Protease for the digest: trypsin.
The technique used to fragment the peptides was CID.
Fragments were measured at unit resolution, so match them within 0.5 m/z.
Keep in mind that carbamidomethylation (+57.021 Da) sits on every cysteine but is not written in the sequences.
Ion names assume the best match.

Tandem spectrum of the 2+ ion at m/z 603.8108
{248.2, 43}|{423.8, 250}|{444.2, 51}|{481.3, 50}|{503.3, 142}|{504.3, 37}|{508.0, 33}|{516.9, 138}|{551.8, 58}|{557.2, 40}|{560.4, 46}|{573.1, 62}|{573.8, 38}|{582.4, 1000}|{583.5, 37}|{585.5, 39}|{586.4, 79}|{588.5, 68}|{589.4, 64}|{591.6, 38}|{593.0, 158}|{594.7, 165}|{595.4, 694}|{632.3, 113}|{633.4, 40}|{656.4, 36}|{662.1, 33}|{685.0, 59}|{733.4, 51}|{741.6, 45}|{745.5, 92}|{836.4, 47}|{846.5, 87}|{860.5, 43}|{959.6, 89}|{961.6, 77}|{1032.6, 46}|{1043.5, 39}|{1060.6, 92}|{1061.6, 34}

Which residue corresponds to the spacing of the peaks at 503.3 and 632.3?
The spacing of 129.0 matches glutamate (E), whose residue mass is 129.0.

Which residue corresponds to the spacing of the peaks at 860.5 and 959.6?
The difference is 99.1, which corresponds to valine (V), residue mass 99.1.

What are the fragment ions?
* 248.2 = y(2) +TK
* 503.3 = y(4) +RV
* 632.3 = y(5) +E
* 745.5 = y(6) +L
* 846.5 = y(7) +T
* 423.8 = y(7)²⁺
* 961.6 = y(8) +D
* 481.3 = y(8)²⁺
* 1032.6 = y(9) +A
* 516.9 = y(9)²⁺
* 860.5 = b(7)
* 959.6 = b(8) +V
* 1060.6 = b(9) +T
* 444.2 = b(4)-H2O
* 557.2 = b(5)-H2O
* 1043.5 = b(9)-NH3
* 594.7 = p-H2O²⁺
* 504.3 = y(4) M+1
* 633.4 = y(5) M+1
* 1061.6 = b(9) M+1

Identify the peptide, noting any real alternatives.
[Carbamyl]-MADTLERVTK
Chance of being right: 90%

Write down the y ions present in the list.
y2, y4, y5, y6, y7, y8 and y9.